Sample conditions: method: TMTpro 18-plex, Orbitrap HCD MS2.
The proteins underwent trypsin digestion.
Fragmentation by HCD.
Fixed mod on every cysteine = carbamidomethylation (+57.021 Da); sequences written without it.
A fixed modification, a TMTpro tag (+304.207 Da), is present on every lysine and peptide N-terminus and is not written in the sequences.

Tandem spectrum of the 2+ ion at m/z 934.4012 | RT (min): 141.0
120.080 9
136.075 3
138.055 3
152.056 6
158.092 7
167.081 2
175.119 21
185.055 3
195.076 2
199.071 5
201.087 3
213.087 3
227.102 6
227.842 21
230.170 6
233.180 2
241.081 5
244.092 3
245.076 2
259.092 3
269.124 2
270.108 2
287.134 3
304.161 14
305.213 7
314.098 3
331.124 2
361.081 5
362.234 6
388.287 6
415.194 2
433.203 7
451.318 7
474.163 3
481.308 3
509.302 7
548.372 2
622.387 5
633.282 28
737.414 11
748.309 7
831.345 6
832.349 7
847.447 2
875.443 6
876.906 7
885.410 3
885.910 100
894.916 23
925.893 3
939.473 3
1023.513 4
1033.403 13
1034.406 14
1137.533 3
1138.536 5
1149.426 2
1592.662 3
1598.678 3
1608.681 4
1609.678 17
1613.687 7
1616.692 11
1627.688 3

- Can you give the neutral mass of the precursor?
  First m/z − 1.00728, then × 2: 1866.788 Da.

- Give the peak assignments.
  immonium F (120.080), y(1)-NH3+ (158.092), y(1)+ (175.119), y(2)-NH3+ (287.134), y(2)+ (304.161), intact tag (305.213), b(1)+ (362.234), y(3)-H2O+ (415.194), y(3)+ (433.203), a(2)+ (481.308), b(2)+ (509.302), b(3)+ (622.387), y(5)+ (633.282), b(4)+ (737.414), y(6)+ (748.309), y(7)-H3PO4+ (831.345), parent-H3PO4++ (885.410), b(6)+ (939.473), y(9)-H3PO4+ (1033.403), y(9)-H3PO4+ isotope (1034.406), b(8)-H3PO4+ (1137.533), b(8)-H3PO4+ isotope (1138.536)

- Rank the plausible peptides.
  GFIDSDT(ph)DAEEER
How sure: 98%